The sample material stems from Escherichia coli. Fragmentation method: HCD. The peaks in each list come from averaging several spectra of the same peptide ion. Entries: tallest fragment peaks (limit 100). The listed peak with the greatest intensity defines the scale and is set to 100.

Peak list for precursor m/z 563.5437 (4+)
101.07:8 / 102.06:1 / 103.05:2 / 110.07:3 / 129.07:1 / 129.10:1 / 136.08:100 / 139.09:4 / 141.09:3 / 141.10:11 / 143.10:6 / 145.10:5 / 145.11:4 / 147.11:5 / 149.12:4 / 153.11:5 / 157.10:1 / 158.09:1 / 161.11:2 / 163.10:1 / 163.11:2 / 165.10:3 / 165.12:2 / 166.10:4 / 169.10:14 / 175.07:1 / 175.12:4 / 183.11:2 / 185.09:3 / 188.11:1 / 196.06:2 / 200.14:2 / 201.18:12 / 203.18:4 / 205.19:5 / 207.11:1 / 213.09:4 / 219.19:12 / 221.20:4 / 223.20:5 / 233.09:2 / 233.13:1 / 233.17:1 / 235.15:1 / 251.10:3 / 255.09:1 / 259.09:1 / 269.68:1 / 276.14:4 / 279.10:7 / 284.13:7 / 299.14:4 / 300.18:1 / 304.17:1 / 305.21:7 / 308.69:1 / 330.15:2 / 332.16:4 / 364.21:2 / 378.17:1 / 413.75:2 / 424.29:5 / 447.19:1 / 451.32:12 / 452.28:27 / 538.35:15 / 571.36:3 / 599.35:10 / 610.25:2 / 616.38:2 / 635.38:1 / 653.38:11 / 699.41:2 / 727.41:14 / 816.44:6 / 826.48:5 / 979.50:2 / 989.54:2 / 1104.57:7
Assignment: (itraq8)-FFQVYDPAYYDSK(itraq8)
Est. probability: 99%
Chemical formula: C94[13C]14H151N21[15N]2O29 | Monoisotopic mass: 2250.1458 Da | Matched intensity: 68% | Source protein: NADH-quinone oxidoreductase subunit G (nuoG, P33602) | Protein positions: 630-642 | Taxon: Escherichia coli
Peak assignments:
136.08	imm(Y)
452.28	b1
538.35	y2
727.41	b3
169.10	PA internal
451.32	y1
141.10	PA-28 internal
653.38	y3
599.35	b2
101.07	imm(Q)
305.21	whole tag
1104.57	b6
279.10	YD internal
284.13	DPA internal
816.44	y4
826.48	b4
424.29	a1
276.14	FQ internal
213.09	DP internal
332.16	PAY internal
571.36	a2
251.10	YD-28 internal
185.09	DP-28 internal
979.50	y5
699.41	a3
610.25	PAYYD internal
989.54	b5
447.19	YDPA internal
635.38	y3-18
378.17	VYD internal
269.68	y2^2+